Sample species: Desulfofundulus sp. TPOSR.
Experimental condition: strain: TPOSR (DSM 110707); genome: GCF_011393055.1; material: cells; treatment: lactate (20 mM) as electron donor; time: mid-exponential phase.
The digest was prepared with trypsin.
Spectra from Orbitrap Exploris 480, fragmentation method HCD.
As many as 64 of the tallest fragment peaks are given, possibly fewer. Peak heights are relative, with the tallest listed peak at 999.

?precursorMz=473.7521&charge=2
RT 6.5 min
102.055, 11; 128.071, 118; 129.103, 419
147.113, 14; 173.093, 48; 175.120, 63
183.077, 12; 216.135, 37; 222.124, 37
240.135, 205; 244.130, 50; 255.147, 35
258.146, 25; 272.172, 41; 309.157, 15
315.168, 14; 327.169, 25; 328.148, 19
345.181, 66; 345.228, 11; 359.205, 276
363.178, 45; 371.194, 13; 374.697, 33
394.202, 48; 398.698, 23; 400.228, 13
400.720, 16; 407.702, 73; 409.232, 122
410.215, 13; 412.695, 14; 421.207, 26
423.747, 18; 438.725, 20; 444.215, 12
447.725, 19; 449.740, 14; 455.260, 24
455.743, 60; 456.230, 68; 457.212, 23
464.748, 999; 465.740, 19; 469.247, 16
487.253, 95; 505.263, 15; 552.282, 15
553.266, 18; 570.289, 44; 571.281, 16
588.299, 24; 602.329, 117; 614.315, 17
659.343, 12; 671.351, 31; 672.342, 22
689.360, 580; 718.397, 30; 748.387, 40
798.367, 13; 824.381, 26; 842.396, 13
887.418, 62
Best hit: EKSKDSPR (0.99)
Modified residues: none | Chemical formula: C38H67N13O15 | Calculated monoisotopic mass: 945.4880 Da | Precursor mass error: +1.8 ppm | Explained intensity: 63% | Cleavages seen: 6 of 7 | Residues the ladder does not order: K4-D5
What each peak is:
* 464.748 = precursor-H2O++
* 689.360 = y6
* 359.205 = y3
* 240.135 = b2-H2O
* 409.232 = y7++
* 602.329 = y5
* 345.181 = b3
* 175.120 = y1
* 244.130 = internal KD
* 570.289 = b5-H2O
* 272.172 = y2
* 216.135 = internal KS
* 255.147 = y2-NH3
* 671.351 = y6-H2O
* 258.146 = b2
* 327.169 = b3-H2O
* 588.299 = b5
* 455.260 = b4-H2O
* 328.148 = b3-NH3
* 400.720 = y7-NH3++
* 400.228 = y7-H2O++
* 102.055 = a1